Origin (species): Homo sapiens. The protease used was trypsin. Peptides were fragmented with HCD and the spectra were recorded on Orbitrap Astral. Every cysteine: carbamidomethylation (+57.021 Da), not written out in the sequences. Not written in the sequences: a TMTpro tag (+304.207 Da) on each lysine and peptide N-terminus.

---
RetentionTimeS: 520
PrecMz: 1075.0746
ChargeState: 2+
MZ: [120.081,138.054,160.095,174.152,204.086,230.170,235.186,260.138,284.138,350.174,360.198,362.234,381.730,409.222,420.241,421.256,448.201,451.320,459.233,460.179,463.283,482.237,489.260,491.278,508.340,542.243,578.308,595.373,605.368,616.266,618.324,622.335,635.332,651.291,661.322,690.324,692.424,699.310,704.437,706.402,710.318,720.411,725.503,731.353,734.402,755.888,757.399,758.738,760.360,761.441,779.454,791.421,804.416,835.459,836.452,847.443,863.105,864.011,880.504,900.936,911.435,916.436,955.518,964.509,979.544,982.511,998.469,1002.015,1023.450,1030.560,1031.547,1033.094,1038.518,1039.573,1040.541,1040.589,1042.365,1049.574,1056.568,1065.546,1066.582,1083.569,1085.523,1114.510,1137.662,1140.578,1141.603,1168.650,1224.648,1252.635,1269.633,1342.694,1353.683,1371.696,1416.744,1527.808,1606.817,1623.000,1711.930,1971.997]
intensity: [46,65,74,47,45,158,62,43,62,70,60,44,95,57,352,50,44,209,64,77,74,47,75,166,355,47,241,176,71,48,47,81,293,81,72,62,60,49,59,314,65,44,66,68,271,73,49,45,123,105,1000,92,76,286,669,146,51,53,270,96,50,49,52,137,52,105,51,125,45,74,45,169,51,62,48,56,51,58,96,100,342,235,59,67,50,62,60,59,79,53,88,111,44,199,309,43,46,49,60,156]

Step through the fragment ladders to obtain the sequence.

The precursor has m/z 1075.0746 and charge 2+, which gives a neutral mass of 2148.135 Da.

y ladder from the C-terminus, baseline water + proton = 19.018:
y1 451.320: +432.302 = K(+304.21)
y2 508.340: +57.020 = G
y3 595.373: +87.033 = S
y5 779.454: +184.081 = a gap that could be P + S
y6 880.504: +101.050 = T
y7 1066.582: +186.078 = W
MH+ exceeds the last y ion by 1082.56, corresponding to unidentified residues

b ladder, read from the N-terminal end, beginning with a proton (1.007):
b1 420.241: +419.234 = D with the terminal +304.21
b2 491.278: +71.037 = A
b3 578.308: +87.030 = S
b4 635.332: +57.024 = G
b5 734.402: +99.070 = V
b6 835.459: +101.057 = T
b7 982.511: +147.052 = F
b8 1083.569: +101.058 = T
b9 1269.633: +186.064 = W

Reading, N- to C-terminus: DASGVTFTWT[gap 184.081]SGK (unresolved stretches are given as masses).

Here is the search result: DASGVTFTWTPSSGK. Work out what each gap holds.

PS weighs 184.085, for the gap of 184.081.
The whole peptide comes to 2148.135 Da, against 2148.135 measured.

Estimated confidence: 0.99
What each peak is:
| m/z | ion |
|---|---|
| 779.45 | y5 |
| 508.34 | y2 |
| 420.24 | b1 |
| 1066.58 | y7 |
| 706.40 | a5 |
| 635.33 | b4 |
| 835.46 | b6 |
| 734.40 | b5 |
| 880.50 | y6 |
| 578.31 | b3 |
| 1083.57 | b8 |
| 451.32 | y1 |
| 595.37 | y3 |
| 491.28 | b2 |
| 964.51 | b7-H2O |
| 761.44 | y5-H2O |
| 982.51 | b7 |
| 1065.55 | b8-H2O |
| 1269.63 | b9 |
| 463.28 | a2 |
| 1049.57 | y7-NH3 |
| 120.08 | imm. F |